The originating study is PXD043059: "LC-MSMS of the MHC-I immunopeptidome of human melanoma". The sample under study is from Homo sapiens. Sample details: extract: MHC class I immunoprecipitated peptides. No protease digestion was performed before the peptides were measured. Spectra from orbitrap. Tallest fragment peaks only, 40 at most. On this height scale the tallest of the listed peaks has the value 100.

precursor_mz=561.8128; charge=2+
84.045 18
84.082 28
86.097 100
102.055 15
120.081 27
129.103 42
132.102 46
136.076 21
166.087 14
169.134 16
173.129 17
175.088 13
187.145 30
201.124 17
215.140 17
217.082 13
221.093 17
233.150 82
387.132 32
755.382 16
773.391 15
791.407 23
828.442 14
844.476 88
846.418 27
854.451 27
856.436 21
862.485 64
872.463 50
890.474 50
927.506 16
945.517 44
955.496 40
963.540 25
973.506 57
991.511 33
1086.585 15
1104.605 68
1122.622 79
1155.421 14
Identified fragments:
y1 +I	132.102
y2 +T	233.150
b6	791.407
b7 +V	890.474
y2-H2O	215.140
b6-H2O	773.391
b7-H2O	872.463
b8-H2O	973.506
a1	102.055
a7	862.485
precursor	1122.622
E-H2O immonium	84.045
K-NH3 immonium	84.082
L/I immonium	86.097
F immonium	120.081
Suggested sequence: EEKRFTVTI
Posterior probability: 90%
Not ruled out: nothing close
Modifications: none; Chemical formula: C50H83N13O16; Share of listed intensity explained: 50%; Measured neutral mass: 1121.611 Da; Residues the ladder does not order: E1-T6